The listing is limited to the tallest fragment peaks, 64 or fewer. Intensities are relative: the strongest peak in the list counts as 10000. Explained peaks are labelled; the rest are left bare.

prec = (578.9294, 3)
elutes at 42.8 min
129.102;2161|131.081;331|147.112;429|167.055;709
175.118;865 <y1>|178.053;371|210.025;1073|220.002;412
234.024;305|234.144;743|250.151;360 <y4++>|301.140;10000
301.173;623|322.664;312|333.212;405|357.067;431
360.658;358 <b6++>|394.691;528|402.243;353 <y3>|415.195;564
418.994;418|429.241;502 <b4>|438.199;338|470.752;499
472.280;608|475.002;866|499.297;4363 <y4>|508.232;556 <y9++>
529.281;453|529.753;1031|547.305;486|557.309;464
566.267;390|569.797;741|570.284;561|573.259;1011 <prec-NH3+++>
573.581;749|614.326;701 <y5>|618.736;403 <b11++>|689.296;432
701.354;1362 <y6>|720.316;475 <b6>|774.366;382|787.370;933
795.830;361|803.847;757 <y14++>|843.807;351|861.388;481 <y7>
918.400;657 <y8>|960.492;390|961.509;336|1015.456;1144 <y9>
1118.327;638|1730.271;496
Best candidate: KGDKMC[Carbamidomethyl]PGC[Carbamidomethyl]SDPVQR
Confidence: 99%
Elemental formula: C68H115N23O24S3
Calculated monoisotopic mass: 1733.7647 Da
Precursor mass error: +0.9 ppm
Share of listed intensity explained: 31%
Backbone bonds with an ion: 10 of 14
Neutral mass: 1733.766 Da
Order not fixed by the main ion series: G2-K4, M5-C6, V13-Q14

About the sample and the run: Species in the dataset: Homo sapiens and Mus musculus. Enzymatic digestion was performed using trypsin. Recorded on Q Exactive.